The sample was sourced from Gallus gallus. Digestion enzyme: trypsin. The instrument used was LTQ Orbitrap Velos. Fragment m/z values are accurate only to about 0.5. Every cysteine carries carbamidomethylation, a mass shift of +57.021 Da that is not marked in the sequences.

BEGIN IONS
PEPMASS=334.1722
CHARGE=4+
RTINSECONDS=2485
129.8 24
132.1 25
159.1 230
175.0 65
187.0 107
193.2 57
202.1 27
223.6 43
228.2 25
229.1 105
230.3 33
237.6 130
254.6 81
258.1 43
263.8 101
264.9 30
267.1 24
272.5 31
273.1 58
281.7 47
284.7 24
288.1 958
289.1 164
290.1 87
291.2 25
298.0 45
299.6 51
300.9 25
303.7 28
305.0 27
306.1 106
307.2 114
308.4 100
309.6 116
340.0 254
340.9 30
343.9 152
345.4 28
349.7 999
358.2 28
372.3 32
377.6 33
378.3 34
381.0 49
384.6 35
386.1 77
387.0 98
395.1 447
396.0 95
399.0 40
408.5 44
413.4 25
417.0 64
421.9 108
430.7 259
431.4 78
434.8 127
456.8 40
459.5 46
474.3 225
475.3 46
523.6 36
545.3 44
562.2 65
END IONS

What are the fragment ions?
159.1  imm W
175.0  y(1)
237.6  y(3)^2
288.1  y(2)
387.0  y(6)^2
395.1  b(7)^2
421.9  b(8)-H2O^2
430.7  b(8)^2
474.3  y(3)
475.3  y(3) iso1
545.3  y(4)
562.2  b(5)

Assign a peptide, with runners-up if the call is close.
CKGTDVQAWIR (0.99)